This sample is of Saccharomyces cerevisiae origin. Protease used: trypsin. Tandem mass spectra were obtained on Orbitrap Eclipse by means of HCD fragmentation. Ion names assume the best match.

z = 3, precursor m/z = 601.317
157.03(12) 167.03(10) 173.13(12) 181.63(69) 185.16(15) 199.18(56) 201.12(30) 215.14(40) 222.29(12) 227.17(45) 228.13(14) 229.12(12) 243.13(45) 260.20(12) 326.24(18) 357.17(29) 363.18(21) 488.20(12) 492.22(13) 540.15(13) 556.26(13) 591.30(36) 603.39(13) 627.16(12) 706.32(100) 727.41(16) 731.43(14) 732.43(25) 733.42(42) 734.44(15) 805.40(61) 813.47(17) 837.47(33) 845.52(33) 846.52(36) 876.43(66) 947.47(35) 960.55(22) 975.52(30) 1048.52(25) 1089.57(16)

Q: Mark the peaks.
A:
363.18 y3 +TDK
492.22 y4 +E
591.30 y5 +V
706.32 y6 +D
805.40 y7 +V
876.43 y8 +A
947.47 y9 +A
1048.52 y10 +T
227.17 b2 +IL
326.24 b3 +V
837.47 b8-18
199.18 a2
201.12 int. LD-28
229.12 int. LD
357.17 int. AAVD

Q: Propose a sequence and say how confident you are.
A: {"ILVLDEATAAVDVETDK": "almost certain"}

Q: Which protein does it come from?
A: Metal resistance protein YCF1 (YCF1, P39109), residues 1430 to 1446.

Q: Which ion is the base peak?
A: m/z 706.32, ion y6, the last 6 residues (DVETDK), charge 1+.

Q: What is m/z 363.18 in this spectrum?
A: mz=363.18; ion=y3; description=the last 3 residues (TDK), charge 1+